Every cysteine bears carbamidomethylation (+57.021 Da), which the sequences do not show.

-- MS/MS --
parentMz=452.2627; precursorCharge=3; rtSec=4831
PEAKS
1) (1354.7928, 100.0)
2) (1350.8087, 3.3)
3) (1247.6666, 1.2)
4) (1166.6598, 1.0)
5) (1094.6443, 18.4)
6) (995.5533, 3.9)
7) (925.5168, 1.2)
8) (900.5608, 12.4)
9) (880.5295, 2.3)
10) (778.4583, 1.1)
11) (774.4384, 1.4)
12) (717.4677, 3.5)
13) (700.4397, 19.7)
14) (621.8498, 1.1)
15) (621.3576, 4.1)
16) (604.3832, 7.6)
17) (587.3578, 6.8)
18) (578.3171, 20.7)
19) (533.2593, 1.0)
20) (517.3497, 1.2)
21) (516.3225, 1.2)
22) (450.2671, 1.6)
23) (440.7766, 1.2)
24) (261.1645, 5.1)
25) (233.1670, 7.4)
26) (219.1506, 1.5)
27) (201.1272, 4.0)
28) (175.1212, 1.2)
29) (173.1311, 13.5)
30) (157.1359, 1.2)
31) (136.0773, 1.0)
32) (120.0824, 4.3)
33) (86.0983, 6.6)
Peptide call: LFVDYLSTLKR
Match confidence: very strong
Next best: -
Modifications: none
Precursor error: +0.5 ppm
Matched intensity: 74%
Cleavages seen: 8 of 10
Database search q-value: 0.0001
Measured neutral mass: 1353.766 Da
Fragment ions: 86.0983 [imm(L/I)]; 120.0824 [imm(F)]; 136.0773 [imm(Y)]; 175.1212 [y1]; 233.1670 [a2]; 261.1645 [b2]; 440.7766 [y7 2+]; 517.3497 [y4]; 587.3578 [y5-NH3]; 604.3832 [y5]; 621.3576 [y10 2+]; 700.4397 [y6-NH3]; 717.4677 [y6]; 880.5295 [y7]; 995.5533 [y8]; 1094.6443 [y9]; 1354.7928 [precursor]

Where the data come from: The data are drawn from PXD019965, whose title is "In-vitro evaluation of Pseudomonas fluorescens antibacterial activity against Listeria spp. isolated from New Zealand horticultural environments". Species: Pseudomonas fluorescens. Sample conditions: material: cells; medium: BHI broth; time: 24 h growth; extract: whole-cell lysate, tryptic digest. Digested with trypsin. Which instrument? TripleTOF 6600.